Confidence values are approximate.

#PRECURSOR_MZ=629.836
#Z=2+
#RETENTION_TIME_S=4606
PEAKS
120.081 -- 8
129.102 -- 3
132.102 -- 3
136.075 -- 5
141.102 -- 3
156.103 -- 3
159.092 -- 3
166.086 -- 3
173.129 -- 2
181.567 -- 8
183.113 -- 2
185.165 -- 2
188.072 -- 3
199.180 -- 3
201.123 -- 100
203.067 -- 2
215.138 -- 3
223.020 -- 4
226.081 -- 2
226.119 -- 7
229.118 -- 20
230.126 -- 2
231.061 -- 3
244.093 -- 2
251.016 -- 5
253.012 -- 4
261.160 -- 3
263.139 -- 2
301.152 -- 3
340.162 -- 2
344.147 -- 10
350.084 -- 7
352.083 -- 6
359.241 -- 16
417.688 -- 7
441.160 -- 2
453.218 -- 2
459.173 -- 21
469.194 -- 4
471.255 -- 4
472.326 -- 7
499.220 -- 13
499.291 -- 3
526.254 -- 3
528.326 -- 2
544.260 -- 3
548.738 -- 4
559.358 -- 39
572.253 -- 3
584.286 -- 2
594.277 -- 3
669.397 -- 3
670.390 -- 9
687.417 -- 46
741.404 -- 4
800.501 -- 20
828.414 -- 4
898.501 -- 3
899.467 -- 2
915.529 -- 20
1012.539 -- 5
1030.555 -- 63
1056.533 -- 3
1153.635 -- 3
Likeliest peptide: DIDDLQSIRAL (0.99)
Monoisotopic mass: 1257.6565 Da; Matched intensity: 71%; Cleavages seen: 9 of 10; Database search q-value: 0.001; Precursor neutral mass: 1257.657 Da
Annotation: 132.10: y1, 201.12: a2, 203.07: internal DD-CO, 229.12: b2, 231.06: internal DD, 344.15: b3, 359.24: y3, 441.16: b4-H2O, 459.17: b4, 472.33: y4, 544.26: a5, 559.36: y5, 572.25: b5, 670.39: y6-NH3, 687.42: y6, 800.50: y7, 898.50: y8-NH3, 915.53: y8, 1012.54: y9-H2O, 1030.56: y9, 1056.53: b9

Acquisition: Biological source: Homo sapiens. Proteolysis was carried out with chymotrypsin. Instrument used: Orbitrap Eclipse. Fragmentation used: HCD.